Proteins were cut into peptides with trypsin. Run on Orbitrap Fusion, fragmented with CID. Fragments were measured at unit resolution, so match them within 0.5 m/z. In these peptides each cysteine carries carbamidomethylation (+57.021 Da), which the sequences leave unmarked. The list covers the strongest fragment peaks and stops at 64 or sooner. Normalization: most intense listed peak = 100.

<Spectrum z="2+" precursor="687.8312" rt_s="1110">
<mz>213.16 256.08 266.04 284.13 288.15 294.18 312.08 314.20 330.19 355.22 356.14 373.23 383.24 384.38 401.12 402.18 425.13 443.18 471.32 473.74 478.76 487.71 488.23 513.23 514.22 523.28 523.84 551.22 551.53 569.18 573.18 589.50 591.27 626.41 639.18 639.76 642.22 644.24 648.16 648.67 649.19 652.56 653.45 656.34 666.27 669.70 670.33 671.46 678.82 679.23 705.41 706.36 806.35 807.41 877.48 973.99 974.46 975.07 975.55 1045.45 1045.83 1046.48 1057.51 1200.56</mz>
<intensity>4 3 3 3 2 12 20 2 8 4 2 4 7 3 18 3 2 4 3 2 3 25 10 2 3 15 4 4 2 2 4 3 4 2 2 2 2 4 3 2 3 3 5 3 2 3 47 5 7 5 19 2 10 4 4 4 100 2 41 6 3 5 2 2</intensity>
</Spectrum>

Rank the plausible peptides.
ETVAPATGGSNAGSR 99%

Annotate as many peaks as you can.
974.46 = y_11, 670.33 = b_7, 487.71 = y_11++, 312.08 = b_3-H2O, 705.41 = y_8, 401.12 = b_4, 523.28 = y_12++, 806.35 = y_9, 330.19 = b_3, 678.82 = precursor-H2O++, 383.24 = b_4-H2O, 1045.45 = y_12, 671.46 = b_7 13C, 807.41 = y_9 13C, 213.16 = b_2-H2O, 591.27 = y_6, 551.22 = b_6-H2O, 877.48 = y_10, 402.18 = b_4 13C, 1200.56 = b_14, 706.36 = y_8 13C, 569.18 = b_6